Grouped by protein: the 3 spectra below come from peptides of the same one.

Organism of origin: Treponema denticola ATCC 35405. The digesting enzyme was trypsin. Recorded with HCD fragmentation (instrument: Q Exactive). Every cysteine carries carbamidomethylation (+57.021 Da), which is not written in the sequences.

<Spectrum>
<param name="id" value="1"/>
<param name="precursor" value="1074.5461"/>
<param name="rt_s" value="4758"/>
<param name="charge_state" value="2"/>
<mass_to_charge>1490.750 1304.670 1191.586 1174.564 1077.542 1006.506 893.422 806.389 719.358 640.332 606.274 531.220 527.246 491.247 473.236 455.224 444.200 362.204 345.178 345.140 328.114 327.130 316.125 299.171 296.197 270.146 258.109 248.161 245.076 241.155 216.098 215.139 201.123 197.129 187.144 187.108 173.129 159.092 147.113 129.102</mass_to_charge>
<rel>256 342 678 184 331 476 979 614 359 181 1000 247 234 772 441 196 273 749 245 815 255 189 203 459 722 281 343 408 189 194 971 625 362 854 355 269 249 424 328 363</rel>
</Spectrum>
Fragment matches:
y5 606.27
y8 893.42
int. SQ 216.10
b2-H2O 197.13
int. SQE 345.14
y4 491.25
y3 362.20
b3-H2O 296.20
y11 1191.59
b2 215.14
y7 806.39
y9 1006.51
int. INA 299.17
y4-H2O 473.24
W immonium 159.09
y2 248.16
y1-H2O 129.10
int. TV 201.12
y6 719.36
a2 187.14
int. QE 258.11
y12 1304.67
y10 1077.54
y1 147.11
int. VS 187.11
y13 1490.75
int. TV-CO 173.13
int. SQEW 531.22
y3-NH3 345.18
int. SQE-H2O 327.13
int. DE 245.08
y11-NH3 1174.56
b6-H2O 640.33
Candidate peptides:
#1 LTVSQEWINALSSIDENTK | 0.99

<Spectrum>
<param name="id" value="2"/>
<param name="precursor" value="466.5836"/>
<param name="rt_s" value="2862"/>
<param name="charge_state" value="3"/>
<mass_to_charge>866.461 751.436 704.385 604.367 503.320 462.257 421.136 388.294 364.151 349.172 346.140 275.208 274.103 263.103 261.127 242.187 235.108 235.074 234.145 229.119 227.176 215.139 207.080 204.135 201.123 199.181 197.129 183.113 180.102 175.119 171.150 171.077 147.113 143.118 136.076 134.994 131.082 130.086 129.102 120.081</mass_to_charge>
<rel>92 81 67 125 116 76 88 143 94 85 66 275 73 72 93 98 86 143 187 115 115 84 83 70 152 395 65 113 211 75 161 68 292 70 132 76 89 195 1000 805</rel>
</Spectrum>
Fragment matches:
y1-H2O 129.10
F immonium 120.08
a2 199.18
y1 147.11
y2 275.21
y1-NH3 130.09
int. DI-CO 201.12
int. M[Oxidation]S 235.07
y3 388.29
y5 604.37
y4 503.32
int. DI 229.12
b2 227.18
int. IK 242.19
int. DFT 364.15
int. IM[Oxidation] 261.13
y7 866.46
int. M[Oxidation]SAD 421.14
int. DF-CO 235.11
int. M[Oxidation]S-CO 207.08
y6 751.44
int. SAD 274.10
int. DF 263.10
int. DFT-H2O 346.14
Candidate peptides:
#1 IIM[Oxidation]SADFTDIKK | 0.99

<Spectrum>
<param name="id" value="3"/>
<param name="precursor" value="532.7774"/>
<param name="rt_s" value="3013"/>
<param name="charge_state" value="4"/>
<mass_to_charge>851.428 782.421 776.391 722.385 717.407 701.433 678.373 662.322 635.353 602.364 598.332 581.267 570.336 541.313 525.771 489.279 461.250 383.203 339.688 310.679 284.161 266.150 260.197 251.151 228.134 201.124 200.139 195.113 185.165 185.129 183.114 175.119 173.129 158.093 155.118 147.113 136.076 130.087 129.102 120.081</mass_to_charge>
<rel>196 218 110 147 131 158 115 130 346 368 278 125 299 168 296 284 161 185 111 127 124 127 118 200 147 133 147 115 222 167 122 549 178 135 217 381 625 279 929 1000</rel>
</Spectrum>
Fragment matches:
y1 175.12
y5 602.36
b10^2 525.77
y4 489.28
b7^2 383.20
b5 541.31
b9^2 461.25
y6 701.43
y1-NH3 158.09
b6 678.37
b6^2 339.69
Candidate peptides:
#1 RAEIAHSVGEM[Oxidation]ETVINLSR | 0.99

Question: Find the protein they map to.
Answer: SPFH domain/Band 7 family protein (TDE_0704, Q73PU2).

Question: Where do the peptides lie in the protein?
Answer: RAEIAHSVGEMETVINLSR (189-207), LTVSQEWINALSSIDENTK (264-282), IIMSADFTDIKK (283-294).

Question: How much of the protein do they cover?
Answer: The peptides include 50 of the 305 residues of the protein (16%).